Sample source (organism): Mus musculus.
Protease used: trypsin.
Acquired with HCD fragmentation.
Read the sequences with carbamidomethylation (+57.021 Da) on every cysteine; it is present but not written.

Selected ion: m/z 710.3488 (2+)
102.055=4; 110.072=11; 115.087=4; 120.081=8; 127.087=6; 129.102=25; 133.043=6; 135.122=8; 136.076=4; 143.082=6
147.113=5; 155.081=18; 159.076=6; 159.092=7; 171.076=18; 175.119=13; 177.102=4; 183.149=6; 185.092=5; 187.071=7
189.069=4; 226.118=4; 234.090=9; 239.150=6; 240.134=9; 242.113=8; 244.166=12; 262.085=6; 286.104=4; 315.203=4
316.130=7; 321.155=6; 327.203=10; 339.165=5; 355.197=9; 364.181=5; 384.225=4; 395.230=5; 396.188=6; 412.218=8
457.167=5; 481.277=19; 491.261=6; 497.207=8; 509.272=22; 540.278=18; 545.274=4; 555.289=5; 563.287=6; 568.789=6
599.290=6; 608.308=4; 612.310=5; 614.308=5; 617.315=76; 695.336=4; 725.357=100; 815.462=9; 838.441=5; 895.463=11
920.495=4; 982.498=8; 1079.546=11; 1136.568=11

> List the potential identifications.
GEPGPSGLP(ox)GPPGER
Estimated probability: 90%
Other candidates: -

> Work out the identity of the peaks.
imm. E	102.055
PG-28 internal	127.087
P(ox)G-28 internal	143.082
PG internal	155.081
a2	159.076
P(ox)G internal	171.076
y1	175.119
PS internal	185.092
b2	187.071
GPS internal	242.113
PGPS internal	339.165
PSGL internal	355.197
PGPSG internal	396.188
PGPSGL internal	509.272
y11^2+	540.278
y5	555.289
y12^2+	568.789
y13-18^2+	608.308
y6	612.310
y13^2+	617.315
b8	695.336
y7	725.357
y8	838.441
y9	895.463
y10	982.498
y11	1079.546
y12	1136.568

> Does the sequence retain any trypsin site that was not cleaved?
Zero.